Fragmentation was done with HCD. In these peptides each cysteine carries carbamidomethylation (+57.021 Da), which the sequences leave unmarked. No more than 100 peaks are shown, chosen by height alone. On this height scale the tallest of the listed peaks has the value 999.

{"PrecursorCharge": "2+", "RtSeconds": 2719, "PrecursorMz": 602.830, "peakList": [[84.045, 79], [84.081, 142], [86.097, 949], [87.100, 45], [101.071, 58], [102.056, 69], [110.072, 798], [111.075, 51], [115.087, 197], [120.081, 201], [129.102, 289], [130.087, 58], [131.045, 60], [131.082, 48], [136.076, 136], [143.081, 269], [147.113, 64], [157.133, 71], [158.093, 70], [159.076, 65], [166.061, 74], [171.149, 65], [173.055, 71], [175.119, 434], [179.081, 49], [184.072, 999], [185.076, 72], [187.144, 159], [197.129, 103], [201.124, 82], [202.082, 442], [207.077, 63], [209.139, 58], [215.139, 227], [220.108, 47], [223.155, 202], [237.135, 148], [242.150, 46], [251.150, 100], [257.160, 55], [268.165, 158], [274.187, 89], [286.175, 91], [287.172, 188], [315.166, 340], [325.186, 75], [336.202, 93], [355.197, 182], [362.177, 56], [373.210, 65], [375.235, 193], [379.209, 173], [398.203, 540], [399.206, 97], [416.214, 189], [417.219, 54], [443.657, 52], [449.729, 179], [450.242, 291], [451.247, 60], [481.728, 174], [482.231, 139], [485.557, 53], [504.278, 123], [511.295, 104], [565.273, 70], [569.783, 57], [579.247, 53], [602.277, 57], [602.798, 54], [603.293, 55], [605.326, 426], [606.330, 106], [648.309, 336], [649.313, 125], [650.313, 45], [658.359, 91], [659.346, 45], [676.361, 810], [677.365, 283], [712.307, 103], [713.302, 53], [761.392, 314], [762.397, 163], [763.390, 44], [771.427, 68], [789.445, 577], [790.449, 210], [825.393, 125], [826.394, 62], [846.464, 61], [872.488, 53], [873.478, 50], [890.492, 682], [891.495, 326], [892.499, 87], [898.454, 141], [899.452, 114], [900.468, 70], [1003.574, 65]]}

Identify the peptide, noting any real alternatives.
  [Carbamyl]-SALTLATETVR | 0.99

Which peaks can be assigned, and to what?
175.12: y1 | 274.19: y2 | 375.24: y3 | 504.28: y4 | 605.33: y5 | 676.36: y6 | 789.45: y7 | 890.49: y8 | 1003.57: y9 | 131.05: b1 | 202.08: b2 | 315.17: b3 | 416.21: b4 | 158.09: y1-NH3 | 257.16: y2-NH3 | 872.49: y8-H2O | 184.07: b2-H2O | 398.20: b4-H2O | 287.17: a3 | 187.14: internal LT-CO | 197.13: internal LT-H2O | 201.12: internal TV | 215.14: internal LT | 268.17: internal ALT-H2O | 286.18: internal ALT | 84.05: immonium E-H2O | 86.10: immonium L/I | 102.06: immonium E | 87.10: immonium L/I M+1 | 185.08: b2-H2O M+1 | 399.21: b4-H2O M+1 | 417.22: b4 M+1 | 606.33: y5 M+1 | 677.37: y6 M+1 | 790.45: y7 M+1 | 891.50: y8 M+1 | 892.50: y8 M+2

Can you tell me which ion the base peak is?
The peak at m/z 184.072 is the ion b2-H2O, which here means the first 2 residues (SA), charge 1+ after loss of water.

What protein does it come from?
T-complex protein 1 subunit delta (CCT4, P50991), residues 517 to 527.

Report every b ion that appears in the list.
b1, b2, b3 and b4.